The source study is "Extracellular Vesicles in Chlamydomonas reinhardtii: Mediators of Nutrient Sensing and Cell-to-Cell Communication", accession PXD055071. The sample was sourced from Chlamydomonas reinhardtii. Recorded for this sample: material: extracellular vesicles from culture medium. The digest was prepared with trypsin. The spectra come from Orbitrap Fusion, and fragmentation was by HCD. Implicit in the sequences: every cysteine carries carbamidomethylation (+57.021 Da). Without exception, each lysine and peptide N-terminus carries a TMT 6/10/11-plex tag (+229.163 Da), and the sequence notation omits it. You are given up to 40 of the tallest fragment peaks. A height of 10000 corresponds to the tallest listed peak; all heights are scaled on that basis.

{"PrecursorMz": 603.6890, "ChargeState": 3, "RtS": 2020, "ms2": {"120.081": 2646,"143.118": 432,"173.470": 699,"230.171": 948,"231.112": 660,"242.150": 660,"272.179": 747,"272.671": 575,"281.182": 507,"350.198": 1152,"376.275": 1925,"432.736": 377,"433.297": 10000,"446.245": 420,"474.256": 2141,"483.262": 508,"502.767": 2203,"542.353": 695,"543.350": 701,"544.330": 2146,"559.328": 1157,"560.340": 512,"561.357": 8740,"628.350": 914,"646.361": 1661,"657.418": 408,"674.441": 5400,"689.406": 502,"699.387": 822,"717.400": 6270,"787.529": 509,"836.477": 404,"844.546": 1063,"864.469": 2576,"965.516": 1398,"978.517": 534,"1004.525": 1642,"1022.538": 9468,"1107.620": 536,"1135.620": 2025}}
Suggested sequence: DTISAFTGILQGK, probability 99%
Formula: C76[13C]8H139N17[15N]2O24; Calculated monoisotopic mass: 1808.0449 Da; Error: +0.1 ppm; Explained intensity: 86%; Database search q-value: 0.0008; Protein's organism: Chlamydomonas reinhardtii; Measured neutral mass: 1808.045 Da
Annotated peaks: 376.275 y1 +K, 433.297 y2 +G, 561.357 y3 +Q, 281.182 y3++, 674.441 y4 +L, 787.529 y5 +I, 844.546 y6 +G, 446.245 b2 +DT, 559.328 b3 +I, 646.361 b4 +S, 717.400 b5 +A, 864.469 b6 +F, 965.516 b7 +T, 1022.538 b8 +G, 1135.620 b9 +I, 543.350 y3-H2O, 544.330 y3-NH3, 272.671 y3-NH3++, 657.418 y4-NH3, 628.350 b4-H2O, 699.387 b5-H2O, 1004.525 b8-H2O, 689.406 a5, 836.477 a6, 1107.620 a9, 242.150 LQ internal, 120.081 imm. F, 230.171 cleaved tag